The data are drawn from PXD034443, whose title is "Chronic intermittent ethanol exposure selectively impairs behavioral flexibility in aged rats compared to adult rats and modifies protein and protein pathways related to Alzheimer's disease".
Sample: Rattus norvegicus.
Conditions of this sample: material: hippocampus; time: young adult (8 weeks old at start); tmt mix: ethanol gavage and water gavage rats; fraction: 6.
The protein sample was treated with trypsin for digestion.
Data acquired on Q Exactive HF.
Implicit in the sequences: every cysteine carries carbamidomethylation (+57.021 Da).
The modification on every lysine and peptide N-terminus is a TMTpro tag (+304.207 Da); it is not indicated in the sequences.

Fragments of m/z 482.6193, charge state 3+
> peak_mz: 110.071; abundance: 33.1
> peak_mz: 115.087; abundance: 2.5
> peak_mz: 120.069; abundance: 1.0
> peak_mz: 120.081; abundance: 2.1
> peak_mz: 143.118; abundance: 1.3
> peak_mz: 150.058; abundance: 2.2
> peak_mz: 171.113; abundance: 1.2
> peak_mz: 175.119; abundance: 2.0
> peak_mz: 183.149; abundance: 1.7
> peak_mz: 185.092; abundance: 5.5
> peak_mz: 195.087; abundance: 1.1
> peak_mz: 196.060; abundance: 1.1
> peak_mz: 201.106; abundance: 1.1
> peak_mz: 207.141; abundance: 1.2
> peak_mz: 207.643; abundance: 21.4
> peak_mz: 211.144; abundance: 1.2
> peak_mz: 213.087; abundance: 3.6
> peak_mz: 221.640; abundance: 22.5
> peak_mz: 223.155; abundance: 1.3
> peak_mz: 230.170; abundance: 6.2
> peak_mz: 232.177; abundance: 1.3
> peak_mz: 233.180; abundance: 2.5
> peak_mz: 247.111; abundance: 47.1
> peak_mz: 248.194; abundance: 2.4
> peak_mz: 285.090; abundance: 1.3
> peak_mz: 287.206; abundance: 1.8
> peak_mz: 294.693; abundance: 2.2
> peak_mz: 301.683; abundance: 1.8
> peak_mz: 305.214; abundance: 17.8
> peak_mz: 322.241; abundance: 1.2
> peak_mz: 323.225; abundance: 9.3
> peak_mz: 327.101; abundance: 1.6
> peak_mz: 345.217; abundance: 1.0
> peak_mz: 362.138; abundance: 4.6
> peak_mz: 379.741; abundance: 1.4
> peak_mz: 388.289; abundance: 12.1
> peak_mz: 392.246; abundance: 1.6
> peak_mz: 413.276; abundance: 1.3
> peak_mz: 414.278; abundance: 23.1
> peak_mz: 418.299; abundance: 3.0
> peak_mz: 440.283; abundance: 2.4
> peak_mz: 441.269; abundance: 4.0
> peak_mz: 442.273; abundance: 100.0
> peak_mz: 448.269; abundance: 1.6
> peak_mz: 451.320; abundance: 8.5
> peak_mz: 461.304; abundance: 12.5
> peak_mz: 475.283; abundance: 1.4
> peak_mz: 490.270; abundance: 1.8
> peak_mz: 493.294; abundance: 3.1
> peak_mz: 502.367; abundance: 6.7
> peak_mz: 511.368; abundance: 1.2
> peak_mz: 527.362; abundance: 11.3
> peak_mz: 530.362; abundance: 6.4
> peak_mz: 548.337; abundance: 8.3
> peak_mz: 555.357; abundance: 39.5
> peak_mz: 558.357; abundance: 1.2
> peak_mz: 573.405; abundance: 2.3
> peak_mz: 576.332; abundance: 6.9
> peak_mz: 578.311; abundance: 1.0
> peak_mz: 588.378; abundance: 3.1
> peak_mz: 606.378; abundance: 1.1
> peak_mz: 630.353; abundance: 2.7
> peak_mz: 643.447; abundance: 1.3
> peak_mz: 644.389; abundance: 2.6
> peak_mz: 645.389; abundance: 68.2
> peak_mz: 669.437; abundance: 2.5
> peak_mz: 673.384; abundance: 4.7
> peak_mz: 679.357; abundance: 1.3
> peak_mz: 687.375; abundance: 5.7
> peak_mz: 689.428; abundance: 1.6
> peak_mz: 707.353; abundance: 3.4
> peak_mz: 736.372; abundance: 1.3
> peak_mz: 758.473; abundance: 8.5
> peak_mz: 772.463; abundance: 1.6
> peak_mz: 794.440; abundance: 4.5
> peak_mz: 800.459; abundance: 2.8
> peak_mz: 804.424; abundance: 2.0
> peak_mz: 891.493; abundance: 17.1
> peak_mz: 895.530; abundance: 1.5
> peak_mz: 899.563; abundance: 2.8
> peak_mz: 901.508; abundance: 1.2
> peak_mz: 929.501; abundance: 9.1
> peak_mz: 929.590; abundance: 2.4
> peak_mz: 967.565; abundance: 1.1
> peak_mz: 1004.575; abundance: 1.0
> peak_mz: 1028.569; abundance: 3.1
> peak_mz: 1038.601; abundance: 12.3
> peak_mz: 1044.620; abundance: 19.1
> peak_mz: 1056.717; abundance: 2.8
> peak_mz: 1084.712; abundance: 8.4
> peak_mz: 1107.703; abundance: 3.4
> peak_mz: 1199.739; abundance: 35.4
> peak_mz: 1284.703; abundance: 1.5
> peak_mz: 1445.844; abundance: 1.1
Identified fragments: 110.071 = H immonium, 150.058 = y1, 183.149 = internal LP-CO, 185.092 = internal DP-CO, 211.144 = internal LP, 213.087 = internal DP, 221.640 = b1^2, 247.111 = y2, 305.214 = cleaved tag, 362.138 = y3, 414.278 = a1, 442.273 = b1, 502.367 = internal PK-CO, 527.362 = a2, 530.362 = internal PK, 548.337 = internal KD, 555.357 = b2, 643.447 = internal LPK, 645.389 = internal PKD, 758.473 = internal LPKD, 794.440 = y4, 891.493 = y5, 1004.575 = y6, 1056.717 = a4, 1084.712 = b4, 1199.739 = b5, 1445.844 = precursor
Candidate sequences:
1. HLPKDPM 99%
Calculated monoisotopic mass: 1444.8358 Da | Error: +0.2 ppm | Intensity explained: 68% | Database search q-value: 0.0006 | Neutral mass: 1444.836 Da